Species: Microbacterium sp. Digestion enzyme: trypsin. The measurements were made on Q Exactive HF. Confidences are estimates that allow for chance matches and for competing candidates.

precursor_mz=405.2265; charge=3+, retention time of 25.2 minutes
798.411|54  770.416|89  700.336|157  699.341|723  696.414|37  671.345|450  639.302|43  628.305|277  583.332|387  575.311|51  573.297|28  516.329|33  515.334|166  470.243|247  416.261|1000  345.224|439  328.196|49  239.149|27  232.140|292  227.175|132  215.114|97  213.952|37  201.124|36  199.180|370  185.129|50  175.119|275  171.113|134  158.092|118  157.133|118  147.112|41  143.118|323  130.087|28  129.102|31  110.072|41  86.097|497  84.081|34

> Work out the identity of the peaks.
175.119 is y1 +R | 232.140 is y2 +G | 345.224 is y3 +L | 416.261 is y4 +A | 515.334 is y5 +V | 628.305 is b6 | 699.341 is b7 +A | 798.411 is b8 +V | 158.092 is y1-NH3 | 215.114 is y2-NH3 | 328.196 is y3-NH3 | 239.149 is b2-NH3 | 671.345 is a7 | 770.416 is a8 | 143.118 is AV-CO internal | 157.133 is AL-CO internal | 171.113 is AV internal | 185.129 is AL internal | 86.097 is immonium L/I

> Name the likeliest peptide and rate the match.
VREEGGAVALGR [99%]

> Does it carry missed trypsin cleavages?
1, namely after R2.

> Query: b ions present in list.
b6, b7 and b8.